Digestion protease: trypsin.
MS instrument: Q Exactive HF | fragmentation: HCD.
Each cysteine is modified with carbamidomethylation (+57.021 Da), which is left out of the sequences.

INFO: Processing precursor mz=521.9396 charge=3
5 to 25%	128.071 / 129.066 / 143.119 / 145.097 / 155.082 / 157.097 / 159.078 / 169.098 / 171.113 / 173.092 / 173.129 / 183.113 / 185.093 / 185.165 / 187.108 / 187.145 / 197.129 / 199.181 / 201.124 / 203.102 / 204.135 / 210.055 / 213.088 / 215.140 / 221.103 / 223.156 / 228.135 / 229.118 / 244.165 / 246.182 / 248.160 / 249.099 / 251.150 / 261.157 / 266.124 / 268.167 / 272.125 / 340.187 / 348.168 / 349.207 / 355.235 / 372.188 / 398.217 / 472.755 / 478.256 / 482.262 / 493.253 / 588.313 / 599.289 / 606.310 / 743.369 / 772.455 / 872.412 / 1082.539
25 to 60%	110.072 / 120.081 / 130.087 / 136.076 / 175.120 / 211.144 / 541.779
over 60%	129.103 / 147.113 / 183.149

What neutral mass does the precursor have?
Neutral mass = 3 × (m/z − 1.00728) = 1562.797 Da.

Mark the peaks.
[(110.07, "immonium H"), (129.10, "y1-H2O"), (130.09, "y1-NH3"), (143.12, "int. IG-CO"), (147.11, "y1"), (157.10, "int. GV"), (171.11, "int. IG"), (183.15, "a2"), (185.09, "int. DP-CO"), (203.10, "int. TT"), (211.14, "b2"), (213.09, "int. DP"), (248.16, "y2"), (266.12, "int. HQ"), (268.17, "b3"), (272.13, "int. GVD"), (340.19, "int. PLE"), (349.21, "y3"), (372.19, "y6^2"), (478.26, "y4"), (482.26, "b5"), (493.25, "y8^2"), (541.78, "y9^2"), (599.29, "y10^2"), (606.31, "y5"), (743.37, "y6"), (872.41, "y7")]

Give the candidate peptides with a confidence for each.
PIGVDPLEHQETTK [almost certain]

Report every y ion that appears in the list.
y1, y2, y3, y4, y5, y6, y7, y8, y9 and y10.